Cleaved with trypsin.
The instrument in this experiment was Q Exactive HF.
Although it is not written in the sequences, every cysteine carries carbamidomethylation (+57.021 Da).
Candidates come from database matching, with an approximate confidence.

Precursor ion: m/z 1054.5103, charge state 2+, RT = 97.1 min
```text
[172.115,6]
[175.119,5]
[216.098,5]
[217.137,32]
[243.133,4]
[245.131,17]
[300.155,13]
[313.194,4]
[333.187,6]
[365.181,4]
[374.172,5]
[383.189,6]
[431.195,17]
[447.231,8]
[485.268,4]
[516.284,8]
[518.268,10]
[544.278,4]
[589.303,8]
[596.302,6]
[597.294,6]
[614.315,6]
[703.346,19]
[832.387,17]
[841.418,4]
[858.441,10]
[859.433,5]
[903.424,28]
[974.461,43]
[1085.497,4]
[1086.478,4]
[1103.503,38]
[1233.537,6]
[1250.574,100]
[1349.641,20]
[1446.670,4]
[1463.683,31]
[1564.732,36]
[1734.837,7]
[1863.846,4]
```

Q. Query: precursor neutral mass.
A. Result 2107.006 Da; calc: (m/z − 1.00728) × 2.

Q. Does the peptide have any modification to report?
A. Nope.

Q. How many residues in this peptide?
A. 20 residues long.

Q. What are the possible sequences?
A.
* MIEGLTNVFEAAENAANSAR: 0.99

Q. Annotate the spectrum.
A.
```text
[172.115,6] n/a
[175.119,5] y_1
[216.098,5] int TN
[217.137,32] a_2
[243.133,4] int IE
[245.131,17] b_2
[300.155,13] int IEG
[313.194,4] n/a
[333.187,6] y_3
[365.181,4] n/a
[374.172,5] b_3
[383.189,6] n/a
[431.195,17] b_4
[447.231,8] y_4
[485.268,4] n/a
[516.284,8] a_5
[518.268,10] y_5
[544.278,4] b_5
[589.303,8] y_6
[596.302,6] n/a
[597.294,6] n/a
[614.315,6] n/a
[703.346,19] y_7
[832.387,17] y_8
[841.418,4] b_8-NH3
[858.441,10] b_8
[859.433,5] n/a
[903.424,28] y_9
[974.461,43] y_10
[1085.497,4] y_11-H2O
[1086.478,4] y_11-NH3
[1103.503,38] y_11
[1233.537,6] y_12-NH3
[1250.574,100] y_12
[1349.641,20] y_13
[1446.670,4] n/a
[1463.683,31] y_14
[1564.732,36] y_15
[1734.837,7] y_17
[1863.846,4] n/a
```

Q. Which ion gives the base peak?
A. Peak at m/z 1250.574, assigned y_12: the last 12 residues (FEAAENAANSAR), charge 1+.

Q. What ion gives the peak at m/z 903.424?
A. For m/z 903.424, the assignment is y_9: the last 9 residues (AENAANSAR), charge 1+.

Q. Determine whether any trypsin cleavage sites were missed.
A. No.

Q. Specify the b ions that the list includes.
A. b2, b3, b4, b5 and b8.